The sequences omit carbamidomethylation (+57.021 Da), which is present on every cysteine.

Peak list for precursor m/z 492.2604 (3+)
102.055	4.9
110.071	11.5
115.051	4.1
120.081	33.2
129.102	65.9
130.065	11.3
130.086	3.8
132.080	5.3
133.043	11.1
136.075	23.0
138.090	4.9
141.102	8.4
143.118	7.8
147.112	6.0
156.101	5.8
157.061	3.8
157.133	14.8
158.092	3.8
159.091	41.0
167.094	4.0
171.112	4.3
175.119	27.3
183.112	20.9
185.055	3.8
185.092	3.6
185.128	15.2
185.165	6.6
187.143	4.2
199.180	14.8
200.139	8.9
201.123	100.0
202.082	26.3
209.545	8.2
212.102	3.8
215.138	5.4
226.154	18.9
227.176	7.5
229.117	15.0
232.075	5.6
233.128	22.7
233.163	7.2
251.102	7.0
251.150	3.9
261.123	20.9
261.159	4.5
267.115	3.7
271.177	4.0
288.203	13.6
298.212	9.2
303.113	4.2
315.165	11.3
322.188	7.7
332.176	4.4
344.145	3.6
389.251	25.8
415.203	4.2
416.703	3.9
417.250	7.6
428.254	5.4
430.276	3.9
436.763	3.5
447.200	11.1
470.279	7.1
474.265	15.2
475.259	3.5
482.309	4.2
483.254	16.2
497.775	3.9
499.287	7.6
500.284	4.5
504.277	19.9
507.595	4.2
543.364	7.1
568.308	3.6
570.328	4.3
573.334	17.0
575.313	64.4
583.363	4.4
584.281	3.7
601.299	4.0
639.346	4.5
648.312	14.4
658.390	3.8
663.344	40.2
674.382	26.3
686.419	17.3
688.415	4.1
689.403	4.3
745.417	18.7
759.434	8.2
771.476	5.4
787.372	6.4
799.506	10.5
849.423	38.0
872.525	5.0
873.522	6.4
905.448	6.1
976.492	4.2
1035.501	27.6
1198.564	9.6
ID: SNILAACAVADTLR
Confidence: secure
Also possible: nothing close
Modified residues: only the fixed ones
Molecular formula: C61H107N19O21S
Theoretical neutral mass: 1473.7610 Da
Precursor mass error: -1.1 ppm
Matched intensity: 24%
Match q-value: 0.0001
Source protein: T-complex protein 1 subunit epsilon (TGGT1_202370, A0A125YJE9)
Protein positions: 32-45
Taxon: Toxoplasma gondii
Precursor neutral mass: 1473.759 Da
Fragment assignments:
133.043  Imm-C(cam)
158.092  y1-NH3+
175.119  y1+
185.055  b2-NH3+
202.082  b2+
271.177  y2-NH3+
288.203  y2+
298.212  int ILA
303.113  int AAC
315.165  b3+
389.251  y3+
428.254  b4+
499.287  b5+
504.277  y4+
570.328  b6+
575.313  y5+
674.382  y6+
745.417  y7+
905.448  y8+
976.492  y9+

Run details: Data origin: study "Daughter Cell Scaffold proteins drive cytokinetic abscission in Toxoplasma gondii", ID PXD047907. In terms of species, the sample is from Toxoplasma gondii GT1. Recorded for this sample: material: tachyzoites. Digestion enzyme: trypsin. Instrument of acquisition: Q Exactive.